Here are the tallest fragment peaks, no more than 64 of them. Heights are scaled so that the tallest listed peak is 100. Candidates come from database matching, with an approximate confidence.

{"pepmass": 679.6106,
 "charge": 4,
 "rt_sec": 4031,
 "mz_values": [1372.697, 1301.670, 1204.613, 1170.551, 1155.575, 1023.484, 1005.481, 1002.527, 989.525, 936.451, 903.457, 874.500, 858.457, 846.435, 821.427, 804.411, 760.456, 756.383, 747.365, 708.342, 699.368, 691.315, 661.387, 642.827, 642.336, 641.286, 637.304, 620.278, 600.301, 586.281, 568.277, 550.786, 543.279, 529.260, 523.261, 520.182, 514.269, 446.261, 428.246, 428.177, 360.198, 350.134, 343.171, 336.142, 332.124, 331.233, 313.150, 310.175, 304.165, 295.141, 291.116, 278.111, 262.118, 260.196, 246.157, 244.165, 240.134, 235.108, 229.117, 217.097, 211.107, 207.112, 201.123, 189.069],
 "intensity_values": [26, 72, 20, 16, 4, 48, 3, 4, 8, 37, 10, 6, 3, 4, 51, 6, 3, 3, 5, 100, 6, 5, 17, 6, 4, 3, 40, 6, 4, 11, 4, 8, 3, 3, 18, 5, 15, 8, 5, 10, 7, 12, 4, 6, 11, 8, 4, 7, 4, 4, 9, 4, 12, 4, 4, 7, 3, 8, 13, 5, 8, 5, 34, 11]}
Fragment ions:
- y2, 260.20
- y3, 331.23
- y4, 446.26
- y6, 661.39
- y7, 760.46
- y8, 874.50
- y9, 989.53
- y11, 1204.61
- y12, 1301.67
- y13, 1372.70
- b2, 229.12
- y4-H2O, 428.25
- y10-NH3^2, 550.79
- y12-H2O^2, 642.34
- y12-NH3^2, 642.83
- b2-H2O, 211.11
- b3-H2O, 310.18
- b5-H2O, 514.27
- b10-NH3^2, 529.26
- b14-NH3^2, 699.37
- a2, 201.12
- internal-PSQ-H2O, 295.14
- internal-VFG, 304.17
- internal-PSQ, 313.15
- internal-PSQD, 428.18
- internal-PSQDNV, 641.29
Assignment: EVVFGLKEDGVGIAPSQDNVSKDALK
Probability correct: 90%
Next best: none in contention
Formula: C119H195N31O41
Protein match: Basic membrane family protein (BG04_1048, A0A0B6AST6)
Position in protein: 305-330
Protein's organism: Priestia megaterium
Neutral mass: 2714.413 Da
Probably co-isolated: GMFSDIANYNAR (2+, m/z 679.81): b2 189.07, y2 246.16, y3 360.20, y4 523.26, y5 637.30, y6 708.34, y7 821.43, y8 936.45, y9 1023.48, y10 1170.55

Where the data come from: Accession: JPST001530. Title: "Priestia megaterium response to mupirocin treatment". The sample under study is from Priestia megaterium NBRC 15308 = ATCC 14581. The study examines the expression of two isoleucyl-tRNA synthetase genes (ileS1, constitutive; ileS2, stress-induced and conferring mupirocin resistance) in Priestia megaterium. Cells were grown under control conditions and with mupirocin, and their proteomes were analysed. Recorded for this sample: strain: NBRC 15308 (ATCC 14581). Protease for the digest: trypsin. The mass spectrometer used for acquisition was Q Exactive.